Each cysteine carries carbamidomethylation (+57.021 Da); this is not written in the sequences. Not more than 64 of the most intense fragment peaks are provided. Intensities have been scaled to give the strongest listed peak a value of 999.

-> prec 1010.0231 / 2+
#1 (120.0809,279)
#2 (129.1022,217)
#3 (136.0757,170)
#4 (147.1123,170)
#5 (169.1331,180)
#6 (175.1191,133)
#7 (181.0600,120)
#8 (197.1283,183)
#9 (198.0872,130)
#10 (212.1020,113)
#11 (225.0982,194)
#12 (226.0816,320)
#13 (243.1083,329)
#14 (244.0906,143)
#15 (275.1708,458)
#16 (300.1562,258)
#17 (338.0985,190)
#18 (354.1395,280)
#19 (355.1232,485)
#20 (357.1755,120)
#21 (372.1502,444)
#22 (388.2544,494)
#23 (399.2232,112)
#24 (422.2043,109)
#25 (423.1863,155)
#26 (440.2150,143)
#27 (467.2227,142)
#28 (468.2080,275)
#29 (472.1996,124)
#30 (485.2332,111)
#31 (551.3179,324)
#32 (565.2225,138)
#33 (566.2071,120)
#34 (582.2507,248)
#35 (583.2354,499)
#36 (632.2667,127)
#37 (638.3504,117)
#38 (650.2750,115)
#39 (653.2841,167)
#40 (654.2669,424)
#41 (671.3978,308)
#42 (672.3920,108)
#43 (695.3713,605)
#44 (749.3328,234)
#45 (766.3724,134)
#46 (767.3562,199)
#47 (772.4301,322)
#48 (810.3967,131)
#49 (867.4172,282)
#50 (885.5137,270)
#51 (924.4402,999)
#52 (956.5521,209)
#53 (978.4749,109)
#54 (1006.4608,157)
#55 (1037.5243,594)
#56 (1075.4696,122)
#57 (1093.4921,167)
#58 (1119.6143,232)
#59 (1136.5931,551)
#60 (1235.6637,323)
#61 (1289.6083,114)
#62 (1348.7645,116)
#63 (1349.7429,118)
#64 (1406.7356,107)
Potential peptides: {"QNELDALVVIGGDGSYLGAK": "99%"}
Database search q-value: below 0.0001 | Protein match: ATP-dependent 6-phosphofructokinase (pfkA, B4F159) | Species: Proteus mirabilis | Precursor neutral mass: 2018.032 Da | Order not fixed by the main ion series: Q1-N2, D5-L7, G18-A19
Peaks accounted for: 129.10 [y1-H2O]; 136.08 [imm. Y]; 147.11 [y1]; 225.10 [b2-H2O]; 226.08 [b2-NH3]; 243.11 [b2]; 244.09 [int. NE]; 275.17 [y3]; 300.16 [int. LDA]; 354.14 [b3-H2O]; 355.12 [b3-NH3]; 357.18 [int. NEL]; 372.15 [b3]; 388.25 [y4]; 399.22 [int. DALV]; 467.22 [b4-H2O]; 468.21 [b4-NH3]; 472.20 [int. NELD]; 485.23 [b4]; 551.32 [y5]; 582.25 [b5-H2O]; 583.24 [b5-NH3]; 638.35 [y6]; 653.28 [b6-H2O]; 654.27 [b6-NH3]; 695.37 [y7]; 766.37 [b7-H2O]; 767.36 [b7-NH3]; 810.40 [y8]; 867.42 [y9]; 924.44 [y10]; 1037.52 [y11]; 1136.59 [y12]; 1235.66 [y13]

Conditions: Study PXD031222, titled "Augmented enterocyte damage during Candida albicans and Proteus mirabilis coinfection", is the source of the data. Species listed for the study: Candida albicans and Proteus mirabilis HI4320. Recorded for this sample: strain: HI4320; medium: KBM cell culture medium; treatment: none (unconditioned medium); time: 5 h. Digested with trypsin. MS/MS acquired on Q Exactive HF.